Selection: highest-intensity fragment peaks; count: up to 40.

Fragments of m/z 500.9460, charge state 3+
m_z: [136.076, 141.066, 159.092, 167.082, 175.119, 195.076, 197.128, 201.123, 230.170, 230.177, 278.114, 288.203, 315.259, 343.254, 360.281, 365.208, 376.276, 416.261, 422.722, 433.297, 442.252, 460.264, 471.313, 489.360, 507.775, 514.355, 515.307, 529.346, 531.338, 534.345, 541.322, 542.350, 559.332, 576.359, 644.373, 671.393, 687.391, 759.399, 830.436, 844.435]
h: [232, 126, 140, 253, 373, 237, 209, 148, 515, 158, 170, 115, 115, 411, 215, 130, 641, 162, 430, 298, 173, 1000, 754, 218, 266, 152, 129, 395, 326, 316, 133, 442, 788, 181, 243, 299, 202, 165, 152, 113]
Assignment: (tmt)-LQAEADDLQIR, probability 99%
Chemical formula: C61[13C]4H110N17[15N]O22
Monoisotopic mass: 1499.8147 Da
Mass error: +1.0 ppm
Explained intensity: 37%
Backbone bonds with an ion: 10 of 10
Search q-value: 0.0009
Source protein: Golgin subfamily A member 3 (GOLGA3, Q08378)
Protein positions: 1233-1243
Precursor neutral mass: 1499.816 Da
Order not shown by the fragments: none
Fragment annotation:
175.119 y1
230.170 whole tag
288.203 y2
315.259 a1
343.254 b1
416.261 y3
471.313 b2
514.355 a3
529.346 y4
542.350 b3
644.373 y5
671.393 b4
759.399 y6
830.436 y7

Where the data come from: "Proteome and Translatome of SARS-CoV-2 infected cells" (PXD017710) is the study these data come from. The sample comes from Homo sapiens. Conditions of this sample: run type: fraction series; material: cells; fraction: 2. Proteolytic enzyme: trypsin. Spectra from Q Exactive HF, fragmentation method HCD.